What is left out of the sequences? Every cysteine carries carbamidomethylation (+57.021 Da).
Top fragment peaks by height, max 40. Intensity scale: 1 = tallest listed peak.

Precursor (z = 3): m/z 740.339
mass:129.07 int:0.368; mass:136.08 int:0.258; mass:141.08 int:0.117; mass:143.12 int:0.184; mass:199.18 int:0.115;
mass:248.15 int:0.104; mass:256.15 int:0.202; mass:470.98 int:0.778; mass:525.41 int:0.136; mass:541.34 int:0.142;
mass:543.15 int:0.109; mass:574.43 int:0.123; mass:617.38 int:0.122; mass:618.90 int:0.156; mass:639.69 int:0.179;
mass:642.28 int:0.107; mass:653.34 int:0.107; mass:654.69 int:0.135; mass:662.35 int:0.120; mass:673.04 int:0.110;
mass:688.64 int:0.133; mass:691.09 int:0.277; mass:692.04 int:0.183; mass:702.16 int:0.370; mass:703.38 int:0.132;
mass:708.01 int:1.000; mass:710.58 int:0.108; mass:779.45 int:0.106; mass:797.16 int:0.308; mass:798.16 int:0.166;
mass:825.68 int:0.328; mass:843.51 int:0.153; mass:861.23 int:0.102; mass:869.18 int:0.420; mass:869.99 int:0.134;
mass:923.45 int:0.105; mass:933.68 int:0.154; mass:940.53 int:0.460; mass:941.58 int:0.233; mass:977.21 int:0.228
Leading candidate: not identified
Measured neutral mass: 2217.995 Da

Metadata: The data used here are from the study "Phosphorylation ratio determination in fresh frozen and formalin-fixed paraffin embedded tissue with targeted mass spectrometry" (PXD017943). This sample is of Homo sapiens origin. Sample conditions: material: fresh frozen brain tissue; clinical group: normal brain. Which instrument? Orbitrap Fusion Lumos. Fragments were measured at unit resolution, so match them within 0.5 m/z.